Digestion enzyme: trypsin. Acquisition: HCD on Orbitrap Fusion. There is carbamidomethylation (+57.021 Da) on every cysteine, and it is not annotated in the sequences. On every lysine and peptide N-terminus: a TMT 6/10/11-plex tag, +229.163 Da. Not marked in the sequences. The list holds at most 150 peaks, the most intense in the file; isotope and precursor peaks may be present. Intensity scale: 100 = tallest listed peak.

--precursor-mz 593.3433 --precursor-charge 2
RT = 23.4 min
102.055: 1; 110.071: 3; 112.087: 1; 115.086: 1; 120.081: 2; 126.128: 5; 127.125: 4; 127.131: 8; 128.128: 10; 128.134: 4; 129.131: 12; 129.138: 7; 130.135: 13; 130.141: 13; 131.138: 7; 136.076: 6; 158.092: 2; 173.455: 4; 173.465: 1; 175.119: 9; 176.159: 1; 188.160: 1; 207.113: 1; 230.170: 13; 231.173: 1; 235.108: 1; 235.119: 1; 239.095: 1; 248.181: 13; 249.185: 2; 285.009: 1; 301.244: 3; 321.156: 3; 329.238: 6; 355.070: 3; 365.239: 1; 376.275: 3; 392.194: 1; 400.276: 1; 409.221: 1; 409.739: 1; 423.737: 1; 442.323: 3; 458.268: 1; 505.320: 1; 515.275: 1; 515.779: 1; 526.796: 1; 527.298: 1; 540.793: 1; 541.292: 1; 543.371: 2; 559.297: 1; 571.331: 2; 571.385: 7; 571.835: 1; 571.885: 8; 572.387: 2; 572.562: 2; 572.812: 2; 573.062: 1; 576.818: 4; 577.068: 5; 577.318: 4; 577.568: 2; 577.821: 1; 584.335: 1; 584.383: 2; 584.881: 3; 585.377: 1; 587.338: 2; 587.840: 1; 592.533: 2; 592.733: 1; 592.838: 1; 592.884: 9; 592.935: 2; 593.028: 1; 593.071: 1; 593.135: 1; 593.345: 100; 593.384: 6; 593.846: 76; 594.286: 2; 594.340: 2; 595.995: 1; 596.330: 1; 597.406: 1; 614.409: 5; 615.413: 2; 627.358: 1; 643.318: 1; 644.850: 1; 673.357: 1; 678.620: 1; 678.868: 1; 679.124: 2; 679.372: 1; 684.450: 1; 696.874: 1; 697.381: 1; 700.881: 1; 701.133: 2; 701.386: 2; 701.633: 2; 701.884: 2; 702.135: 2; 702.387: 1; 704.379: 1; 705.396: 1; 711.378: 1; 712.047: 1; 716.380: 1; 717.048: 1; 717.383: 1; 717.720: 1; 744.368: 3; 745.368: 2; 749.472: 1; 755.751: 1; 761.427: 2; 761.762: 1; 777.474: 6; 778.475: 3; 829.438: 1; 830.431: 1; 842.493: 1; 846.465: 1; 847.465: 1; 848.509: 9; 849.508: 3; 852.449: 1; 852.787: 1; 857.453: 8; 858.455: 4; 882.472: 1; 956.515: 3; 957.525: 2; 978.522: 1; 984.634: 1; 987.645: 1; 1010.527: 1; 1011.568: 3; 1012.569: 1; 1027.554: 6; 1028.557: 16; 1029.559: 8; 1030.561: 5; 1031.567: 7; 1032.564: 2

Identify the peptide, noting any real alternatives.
{"VLTAYAYR": "99%"}

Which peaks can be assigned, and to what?
prec^2 593.345; prec^2+i 593.846; reporter ion 130.141; reporter ion 130.135; intact tag 230.170; reporter ion 129.131; reporter ion 128.128; y1 175.119; b6 848.509; y7 857.453; reporter ion 127.131; reporter ion 129.138; reporter ion 131.138; Imm-Y 136.076; b5 777.474; b1 329.238; b4 614.409; reporter ion 126.128; reporter ion 127.125; reporter ion 128.134; y7+i 858.455; b6+i 849.508; y2-NH3 321.156; a1 301.244; b2 442.323; b5+i 778.475; y6 744.368; b7 1011.568; b3 543.371; y1-NH3 158.092; y6+i 745.368; b4+i 615.413; y5 643.318; intact tag+i 231.173; Imm-R-NH3 112.087; prec-H2O^2 584.335; a5 749.472; y3-NH3 392.194; b7+i 1012.569; y3 409.221

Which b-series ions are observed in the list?
b1, b2, b3, b4, b5, b6 and b7.

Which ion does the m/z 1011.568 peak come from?
The m/z 1011.568 peak is b7, meaning the first 7 residues (VLTAYAY), charge 1+.

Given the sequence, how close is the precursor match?
Against the calculated m/z of 593.3451, the error is -3.0 ppm.